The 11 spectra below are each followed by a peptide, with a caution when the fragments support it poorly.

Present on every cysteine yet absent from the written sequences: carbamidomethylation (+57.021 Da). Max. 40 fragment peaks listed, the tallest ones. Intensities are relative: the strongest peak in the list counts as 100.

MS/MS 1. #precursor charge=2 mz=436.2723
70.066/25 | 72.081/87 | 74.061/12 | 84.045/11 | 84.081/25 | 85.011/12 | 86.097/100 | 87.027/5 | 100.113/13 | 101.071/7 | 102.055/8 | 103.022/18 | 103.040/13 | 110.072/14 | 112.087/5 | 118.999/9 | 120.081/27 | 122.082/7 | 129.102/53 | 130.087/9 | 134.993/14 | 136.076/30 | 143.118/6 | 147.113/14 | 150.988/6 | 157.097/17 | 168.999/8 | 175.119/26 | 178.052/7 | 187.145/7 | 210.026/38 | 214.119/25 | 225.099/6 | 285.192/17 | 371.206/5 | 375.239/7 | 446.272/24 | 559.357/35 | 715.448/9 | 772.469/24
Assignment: VGGVLALSR
Estimated confidence: very high, 99%
Modifications: none; Calculated mass: 870.5287 Da
Matched peaks: 175.119 y1; 375.239 y3; 446.272 y4; 559.357 y5; 715.448 y7; 772.469 y8; 157.097 b2; 214.119 b3; 129.102 a2; 72.081 Imm-V; 86.097 Imm-L/I; 112.087 Imm-R-NH3

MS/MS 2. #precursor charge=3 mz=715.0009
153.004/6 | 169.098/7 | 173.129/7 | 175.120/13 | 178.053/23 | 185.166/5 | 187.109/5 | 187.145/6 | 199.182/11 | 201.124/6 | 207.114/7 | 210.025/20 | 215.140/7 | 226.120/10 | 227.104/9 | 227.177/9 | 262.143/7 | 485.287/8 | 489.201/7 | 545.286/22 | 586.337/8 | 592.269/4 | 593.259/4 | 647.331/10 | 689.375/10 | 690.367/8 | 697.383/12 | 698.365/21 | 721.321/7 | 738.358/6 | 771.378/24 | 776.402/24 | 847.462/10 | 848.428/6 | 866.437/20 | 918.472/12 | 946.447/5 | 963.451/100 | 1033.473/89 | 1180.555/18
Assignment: SGRPFPEFDFPQQQGYDK
Estimated confidence: high, 90%
Modifications: none; Calculated mass: 2141.9807 Da
Matched peaks: 262.143 y2; 963.451 y8; 545.286 b5; 771.378 b7; 1033.473 b9; 1180.555 b10; 592.269 y5-H2O; 593.259 y5-NH3; 721.321 y6-NH3; 226.120 PQ internal; 227.104 PE internal; 489.201 PEFD internal

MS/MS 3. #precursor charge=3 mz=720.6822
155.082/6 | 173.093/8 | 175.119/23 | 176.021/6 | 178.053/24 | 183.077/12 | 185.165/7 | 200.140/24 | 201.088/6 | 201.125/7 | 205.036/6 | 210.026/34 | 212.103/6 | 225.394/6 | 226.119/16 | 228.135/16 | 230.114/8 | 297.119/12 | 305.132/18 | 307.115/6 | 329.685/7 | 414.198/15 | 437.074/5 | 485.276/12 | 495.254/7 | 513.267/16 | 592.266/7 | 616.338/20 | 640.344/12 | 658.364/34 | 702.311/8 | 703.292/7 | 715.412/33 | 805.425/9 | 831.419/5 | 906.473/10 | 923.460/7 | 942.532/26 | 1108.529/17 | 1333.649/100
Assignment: EANPSTQVPQSDTFPNGSKR
Estimated confidence: high, 90%
Modifications: none; Calculated mass: 2159.0243 Da
Matched peaks: 175.119 y1; 658.364 y6; 329.685 y6^2+; 805.425 y7; 906.473 y8; 1108.529 y10; 1333.649 y12; 831.419 y15^2+; 923.460 y17^2+; 201.088 b2; 640.344 y6-H2O; 183.077 b2-H2O; 297.119 b3-H2O; 173.093 a2; 200.140 QV-CO internal; 212.103 NP internal; 226.119 PQ internal; 228.135 QV internal; 230.114 TQ internal; 414.198 PSTQ internal; 513.267 PSTQV internal

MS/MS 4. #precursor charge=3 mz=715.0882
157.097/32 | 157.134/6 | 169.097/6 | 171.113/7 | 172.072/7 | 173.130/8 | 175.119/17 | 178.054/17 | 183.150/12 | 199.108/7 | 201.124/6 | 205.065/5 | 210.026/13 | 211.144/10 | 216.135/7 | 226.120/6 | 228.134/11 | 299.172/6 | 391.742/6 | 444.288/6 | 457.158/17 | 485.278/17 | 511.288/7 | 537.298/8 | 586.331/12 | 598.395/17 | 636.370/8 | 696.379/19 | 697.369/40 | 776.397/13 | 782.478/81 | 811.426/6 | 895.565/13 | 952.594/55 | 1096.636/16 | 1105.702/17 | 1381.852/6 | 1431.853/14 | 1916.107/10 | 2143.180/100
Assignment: GVAPTASKPQTPILPSPALAVK
Estimated confidence: high, 90%
Modifications: none; Calculated mass: 2142.2412 Da
Matched peaks: 598.395 y6; 782.478 y8; 391.742 y8^2+; 895.565 y9; 1105.702 y11; 1431.853 y14; 1916.107 y19; 157.097 b2; 228.134 b3

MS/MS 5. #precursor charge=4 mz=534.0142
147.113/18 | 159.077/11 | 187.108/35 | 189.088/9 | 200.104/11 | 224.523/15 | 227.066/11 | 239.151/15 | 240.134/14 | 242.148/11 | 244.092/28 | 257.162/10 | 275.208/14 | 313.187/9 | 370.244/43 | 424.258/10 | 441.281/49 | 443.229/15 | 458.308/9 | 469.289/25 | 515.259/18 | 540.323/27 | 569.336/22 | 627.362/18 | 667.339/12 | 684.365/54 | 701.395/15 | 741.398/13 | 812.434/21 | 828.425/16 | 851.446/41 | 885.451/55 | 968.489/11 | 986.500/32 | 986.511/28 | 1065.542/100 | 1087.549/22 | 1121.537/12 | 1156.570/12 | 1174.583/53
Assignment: KQLAQDQM[Oxidation]STTGSNSAGHKK
Estimated confidence: very high, 99%
Modifications: oxidation on M8; Calculated mass: 2132.0280 Da
Matched peaks: 147.113 y1; 275.208 y2; 469.289 y4; 540.323 y5; 627.362 y6; 741.398 y7; 828.425 y8; 885.451 y9; 443.229 y9^2+; 986.500 y10; 1087.549 y11; 1174.583 y12; 257.162 b2; 370.244 b3; 441.281 b4; 569.336 b5; 684.365 b6; 812.434 b7; 968.489 y10-H2O; 1156.570 y12-H2O; 239.151 b2-H2O; 240.134 b2-NH3; 424.258 b4-NH3; 667.339 b6-NH3; 159.077 TG internal; 189.088 ST internal; 200.104 AQ internal; 242.148 QL internal; 244.092 QD internal; 313.187 QLA internal

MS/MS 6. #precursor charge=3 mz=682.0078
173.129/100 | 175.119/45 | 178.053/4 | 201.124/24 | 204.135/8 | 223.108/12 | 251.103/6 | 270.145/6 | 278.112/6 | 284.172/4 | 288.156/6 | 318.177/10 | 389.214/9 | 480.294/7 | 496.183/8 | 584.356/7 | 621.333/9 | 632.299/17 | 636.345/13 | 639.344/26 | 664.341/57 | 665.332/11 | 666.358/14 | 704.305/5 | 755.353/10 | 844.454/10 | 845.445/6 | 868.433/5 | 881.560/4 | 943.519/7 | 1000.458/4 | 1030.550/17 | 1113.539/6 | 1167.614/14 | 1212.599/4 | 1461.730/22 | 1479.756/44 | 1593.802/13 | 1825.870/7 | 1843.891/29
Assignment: SISYNPSQHSVLVNEANGK
Estimated confidence: very high, 99%
Modifications: none; Calculated mass: 2043.0021 Da
Matched peaks: 204.135 y2; 318.177 y3; 389.214 y4; 632.299 y6; 844.454 y8; 943.519 y9; 1030.550 y10; 1167.614 y11; 1479.756 y14; 1593.802 y15; 1843.891 y17; 201.124 b2; 288.156 b3; 1825.870 y17-H2O; 270.145 b3-H2O; 173.129 a2; 223.108 SY-CO internal; 251.103 SY internal; 278.112 YN internal

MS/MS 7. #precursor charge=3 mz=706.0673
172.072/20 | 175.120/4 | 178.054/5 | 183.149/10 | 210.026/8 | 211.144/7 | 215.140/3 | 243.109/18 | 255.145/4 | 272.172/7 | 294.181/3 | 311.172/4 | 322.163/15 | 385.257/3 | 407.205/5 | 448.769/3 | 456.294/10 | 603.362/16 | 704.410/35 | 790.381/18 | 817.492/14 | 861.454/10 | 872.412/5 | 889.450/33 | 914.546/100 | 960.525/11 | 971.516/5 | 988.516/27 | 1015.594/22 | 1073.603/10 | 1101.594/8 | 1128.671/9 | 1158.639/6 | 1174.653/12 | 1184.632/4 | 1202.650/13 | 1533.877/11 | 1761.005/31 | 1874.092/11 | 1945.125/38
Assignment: M[Oxidation]LVSGAGDIKLTKDGNVLLR
Estimated confidence: low, 60%
Matched peaks: 175.120 y1; 914.546 y8; 1015.594 y9; 1128.671 y10; 988.516 b10; 1101.594 b11; 1202.650 b12; 448.769 y8-H2O^2+; 1184.632 b12-H2O; 960.525 a10; 1073.603 a11; 1174.653 a12

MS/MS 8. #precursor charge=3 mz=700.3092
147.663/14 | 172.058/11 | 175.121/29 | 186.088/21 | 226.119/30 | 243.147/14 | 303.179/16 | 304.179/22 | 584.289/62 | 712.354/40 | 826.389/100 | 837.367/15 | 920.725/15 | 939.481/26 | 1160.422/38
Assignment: ANKDGDGSGNEDINQSGHQR
Estimated confidence: high, 90%
Modifications: none; Calculated mass: 2097.9060 Da
Matched peaks: 175.121 y1; 303.179 y2; 584.289 y5; 712.354 y6; 826.389 y7; 939.481 y8; 186.088 b2; 1160.422 b12; 243.147 NK internal

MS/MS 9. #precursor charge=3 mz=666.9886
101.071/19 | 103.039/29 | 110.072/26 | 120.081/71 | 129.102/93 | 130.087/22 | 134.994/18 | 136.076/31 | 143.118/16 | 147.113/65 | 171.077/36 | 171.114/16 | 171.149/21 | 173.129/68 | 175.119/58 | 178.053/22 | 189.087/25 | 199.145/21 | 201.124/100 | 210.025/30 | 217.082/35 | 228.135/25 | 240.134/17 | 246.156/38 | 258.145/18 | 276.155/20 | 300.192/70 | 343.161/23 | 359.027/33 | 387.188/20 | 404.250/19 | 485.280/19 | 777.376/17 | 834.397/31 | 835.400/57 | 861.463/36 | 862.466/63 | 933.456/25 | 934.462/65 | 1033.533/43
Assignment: TDGTFGTLSGKDDSIVEEK
Estimated confidence: low, 60%
Matched peaks: 147.113 y1; 276.155 y2; 217.082 b2; 129.102 y1-H2O; 130.087 y1-NH3; 258.145 y2-H2O; 387.188 y3-H2O; 189.087 a2; 120.081 Imm-F

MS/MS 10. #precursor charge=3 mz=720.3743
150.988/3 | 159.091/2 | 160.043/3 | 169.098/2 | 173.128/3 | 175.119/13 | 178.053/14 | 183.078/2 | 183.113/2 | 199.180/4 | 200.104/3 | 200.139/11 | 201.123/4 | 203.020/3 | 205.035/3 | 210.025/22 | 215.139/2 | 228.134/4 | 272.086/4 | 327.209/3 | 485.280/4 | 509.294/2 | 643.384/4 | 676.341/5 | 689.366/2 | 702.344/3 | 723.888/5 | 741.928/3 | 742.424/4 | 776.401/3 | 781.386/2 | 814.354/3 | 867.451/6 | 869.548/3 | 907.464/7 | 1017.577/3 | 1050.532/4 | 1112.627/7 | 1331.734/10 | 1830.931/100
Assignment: [Acetyl]-SAKPATDDAKDELLSPFRR
Estimated confidence: high, 90%
Modifications: acetylation on the N-terminus; Calculated mass: 2158.1018 Da
Matched peaks: 175.119 y1; 1017.577 y8; 509.294 y8^2+; 1331.734 y11; 723.888 y12^2+; 867.451 y15^2+; 1830.931 y16; 907.464 y16-NH3^2+; 183.078 b2-H2O; 169.098 PA internal; 173.128 LS-CO internal; 183.113 LS-H2O internal; 200.139 AK internal; 201.123 LS internal

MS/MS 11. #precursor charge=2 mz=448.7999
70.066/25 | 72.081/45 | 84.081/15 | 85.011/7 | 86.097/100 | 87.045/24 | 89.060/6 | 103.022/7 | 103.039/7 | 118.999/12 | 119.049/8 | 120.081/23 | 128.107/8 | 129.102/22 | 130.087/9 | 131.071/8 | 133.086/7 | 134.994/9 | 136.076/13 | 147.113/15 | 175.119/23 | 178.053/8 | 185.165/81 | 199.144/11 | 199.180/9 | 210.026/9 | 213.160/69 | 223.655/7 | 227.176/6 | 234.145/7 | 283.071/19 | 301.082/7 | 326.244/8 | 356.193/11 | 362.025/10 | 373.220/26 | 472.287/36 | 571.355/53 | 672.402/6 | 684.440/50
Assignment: VLIVVPTR
Estimated confidence: very high, 99%
Modifications: none; Calculated mass: 895.5855 Da
Matched peaks: 175.119 y1; 373.220 y3; 472.287 y4; 571.355 y5; 684.440 y6; 213.160 b2; 326.244 b3; 356.193 y3-NH3; 185.165 a2; 199.144 VV internal; 199.180 LI-CO internal; 227.176 LI internal; 70.066 Imm-P; 72.081 Imm-V; 86.097 Imm-L/I

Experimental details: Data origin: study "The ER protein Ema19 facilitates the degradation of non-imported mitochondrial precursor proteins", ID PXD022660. Species in the dataset: Chlamydomonas reinhardtii and Saccharomyces cerevisiae. The study asks how the ER membrane protein Ema19 affects the fate of mitochondrial precursor proteins that fail to be imported in yeast. Proteins were subjected to digestion with trypsin. The instrument was Q Exactive HF. Charge deconvolution was applied to those fragments whose charge was readable.